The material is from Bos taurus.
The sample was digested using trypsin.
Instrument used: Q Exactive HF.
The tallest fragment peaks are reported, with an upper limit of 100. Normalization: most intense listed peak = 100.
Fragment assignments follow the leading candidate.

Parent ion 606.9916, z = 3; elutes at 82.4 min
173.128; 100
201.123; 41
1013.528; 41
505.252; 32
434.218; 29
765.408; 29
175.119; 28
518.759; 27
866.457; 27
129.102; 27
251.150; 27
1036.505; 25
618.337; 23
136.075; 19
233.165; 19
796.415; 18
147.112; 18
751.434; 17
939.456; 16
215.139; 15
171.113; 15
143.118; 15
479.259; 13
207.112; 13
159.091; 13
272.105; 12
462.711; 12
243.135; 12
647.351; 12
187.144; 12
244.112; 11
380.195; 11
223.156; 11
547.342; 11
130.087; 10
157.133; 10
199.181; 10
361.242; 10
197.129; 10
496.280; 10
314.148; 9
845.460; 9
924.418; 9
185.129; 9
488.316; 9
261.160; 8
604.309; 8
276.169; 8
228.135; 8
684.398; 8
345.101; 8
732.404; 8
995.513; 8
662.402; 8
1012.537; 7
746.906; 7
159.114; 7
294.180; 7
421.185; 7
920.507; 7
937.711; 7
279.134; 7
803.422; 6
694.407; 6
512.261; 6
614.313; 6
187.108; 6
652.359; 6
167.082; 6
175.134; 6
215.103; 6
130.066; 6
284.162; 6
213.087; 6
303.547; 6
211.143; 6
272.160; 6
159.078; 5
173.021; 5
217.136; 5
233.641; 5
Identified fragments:
505.252 → y5
434.218 → y4
765.408 → y7
175.119 → y1
518.759 → y9 2+
1036.505 → y9
618.337 → y6
939.456 → y8
171.113 → b2
143.118 → a2
652.359 → b7-H2O
272.160 → TLG internal
Possible peptides:
1) VAVETLGIPC(pam)FLAGMAR (very high, 99%)
Calculated monoisotopic mass: 1817.9532 Da | Matched intensity: 23% | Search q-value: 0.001 | Species: Bos taurus